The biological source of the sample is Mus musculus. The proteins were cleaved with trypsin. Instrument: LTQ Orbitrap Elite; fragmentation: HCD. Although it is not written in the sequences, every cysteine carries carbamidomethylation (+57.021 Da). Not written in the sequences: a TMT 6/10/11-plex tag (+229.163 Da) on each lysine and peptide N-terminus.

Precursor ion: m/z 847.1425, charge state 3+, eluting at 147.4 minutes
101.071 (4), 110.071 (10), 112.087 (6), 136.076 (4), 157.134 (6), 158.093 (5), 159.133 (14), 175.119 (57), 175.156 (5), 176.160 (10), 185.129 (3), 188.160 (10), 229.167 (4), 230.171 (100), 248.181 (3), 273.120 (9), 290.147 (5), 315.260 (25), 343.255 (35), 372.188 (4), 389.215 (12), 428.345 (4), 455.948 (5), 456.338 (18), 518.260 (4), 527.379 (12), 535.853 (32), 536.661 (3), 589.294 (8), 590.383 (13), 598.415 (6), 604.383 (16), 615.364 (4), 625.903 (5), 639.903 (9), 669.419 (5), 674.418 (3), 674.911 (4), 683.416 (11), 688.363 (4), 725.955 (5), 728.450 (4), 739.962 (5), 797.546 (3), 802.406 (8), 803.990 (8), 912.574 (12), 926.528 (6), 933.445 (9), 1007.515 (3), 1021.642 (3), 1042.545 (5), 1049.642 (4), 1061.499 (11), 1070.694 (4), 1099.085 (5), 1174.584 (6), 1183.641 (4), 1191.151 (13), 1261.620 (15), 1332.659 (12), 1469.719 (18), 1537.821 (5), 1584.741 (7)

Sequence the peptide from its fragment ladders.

For the precursor at m/z 847.1425 in charge state 3+, the neutral mass is 2538.406 Da.

With water plus a proton (19.018) as the starting point, the y ladder from the C-terminus reads:
y1 175.119: +156.101 = R
y2 290.147: +115.028 = D
y3 389.215: +99.068 = V
y4 518.260: +129.045 = E
y5 589.294: +71.034 = A
y6 688.363: +99.069 = V
y7 802.406: +114.043 = N
y8 933.445: +131.039 = M
y9 1061.499: +128.054 = Q
y10 1174.584: +113.085 = L/I
y11 1261.620: +87.036 = S
y12 1332.659: +71.039 = A
y13 1469.719: +137.060 = H
y14 1584.741: +115.022 = D
Between the last y ion and the whole peptide (MH+): 954.67 = a gap of unknown composition

Starting from a proton (1.007), the b series reads from the N-terminus:
b1 343.255: +342.248 = L/I with the terminal +229.16
b2 456.338: +113.083 = L/I
b3 527.379: +71.041 = A
b4 598.415: +71.036 = A
b6 1070.694: +472.279 = maybe D + K(+229.16); order not shown

b 598.415 plus y 1584.741 differs from the neutral mass plus two protons by 357.26 = K(+229.16)

The matching peptide is IIAAKDHASIQMNVAEVDR; 2538.399 Da is its calculated mass. The mass differences alone cannot distinguish L from I.

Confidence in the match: firm, 99%
Matched peaks: y1 (175.12) | y2 (290.15) | y3 (389.22) | y4 (518.26) | y5 (589.29) | y6 (688.36) | y7 (802.41) | y8 (933.45) | y9 (1061.50) | y10 (1174.58) | y11 (1261.62) | y12 (1332.66) | y13 (1469.72) | y14 (1584.74) | y17 2+ (1042.55) | y18 2+ (1099.09) | b1 (343.26) | b2 (456.34) | b3 (527.38) | b4 (598.42) | b6 (1070.69) | b6 2+ (535.85) | b7 2+ (604.38) | b8 2+ (639.90) | b9 2+ (683.42) | b10 2+ (739.96) | b11 2+ (803.99) | b13 2+ (926.53) | y1-NH3 (158.09) | y2-NH3 (273.12) | y3-NH3 (372.19) | b9-H2O 2+ (674.42) | b9-NH3 2+ (674.91) | a1 (315.26) | a2 (428.35) | int IA-CO (157.13) | int IA (185.13) | int AAKD (615.36) | imm. Q (101.07) | imm. H (110.07) | imm. R-NH3 (112.09) | intact tag (230.17)